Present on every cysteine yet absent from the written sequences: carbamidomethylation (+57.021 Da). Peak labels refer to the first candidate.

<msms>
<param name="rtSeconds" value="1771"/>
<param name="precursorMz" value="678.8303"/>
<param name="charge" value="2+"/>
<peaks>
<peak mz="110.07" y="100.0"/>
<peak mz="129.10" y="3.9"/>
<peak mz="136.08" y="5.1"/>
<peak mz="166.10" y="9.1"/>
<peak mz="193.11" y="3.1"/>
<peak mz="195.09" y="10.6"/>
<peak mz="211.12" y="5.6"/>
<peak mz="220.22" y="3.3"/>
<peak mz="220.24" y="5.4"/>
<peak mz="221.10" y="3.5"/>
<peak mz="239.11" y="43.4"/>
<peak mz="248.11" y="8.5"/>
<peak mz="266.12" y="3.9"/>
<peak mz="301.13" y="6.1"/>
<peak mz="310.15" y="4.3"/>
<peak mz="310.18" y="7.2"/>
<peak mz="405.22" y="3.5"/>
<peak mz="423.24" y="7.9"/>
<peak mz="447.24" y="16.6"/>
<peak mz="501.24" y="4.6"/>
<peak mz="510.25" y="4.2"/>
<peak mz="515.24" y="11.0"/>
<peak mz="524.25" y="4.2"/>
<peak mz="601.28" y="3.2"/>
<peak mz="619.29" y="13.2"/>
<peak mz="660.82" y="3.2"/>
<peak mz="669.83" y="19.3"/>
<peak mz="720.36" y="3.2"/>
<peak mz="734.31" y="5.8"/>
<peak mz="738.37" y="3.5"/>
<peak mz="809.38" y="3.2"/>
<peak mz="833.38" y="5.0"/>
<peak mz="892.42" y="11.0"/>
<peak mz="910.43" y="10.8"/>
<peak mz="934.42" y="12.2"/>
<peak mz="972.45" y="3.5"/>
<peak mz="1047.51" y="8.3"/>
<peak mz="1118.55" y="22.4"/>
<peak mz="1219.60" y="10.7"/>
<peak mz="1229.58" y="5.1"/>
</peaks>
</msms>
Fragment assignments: 310.18 -> y2; 447.24 -> y3; 619.29 -> y5; 734.31 -> y6; 833.38 -> y7; 934.42 -> y8; 1118.55 -> y10; 1219.60 -> y11; 239.11 -> b2; 310.15 -> b3; 423.24 -> b4; 910.43 -> b9; 524.25 -> b10^2+; 129.10 -> y1-18; 601.28 -> y5-18; 221.10 -> b2-18; 405.22 -> b4-18; 720.36 -> b7-18; 892.42 -> b9-18; 515.24 -> b10-18^2+; 211.12 -> a2; 669.83 -> prec-18^2+; 301.13 -> int. HY; 110.07 -> imm. H; 136.08 -> imm. Y
Assignment: HTAITVDGDHYK
Certainty: 99%
Not ruled out: none found
Formula: C59H89N17O20; Mass error: -0.7 ppm; Cleavages seen: 9 of 11; Protein match: Protein Obscurin (Obsc, A8DYP0); Protein positions: 1861-1872; Protein's organism: Drosophila melanogaster; Neutral mass: 1355.646 Da

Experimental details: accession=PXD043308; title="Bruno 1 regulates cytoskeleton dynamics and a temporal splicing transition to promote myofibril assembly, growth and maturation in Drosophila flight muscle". Source species: Drosophila melanogaster. Sample details: material: flight muscle. Protease: trypsin. Acquired on Q Exactive HF with HCD.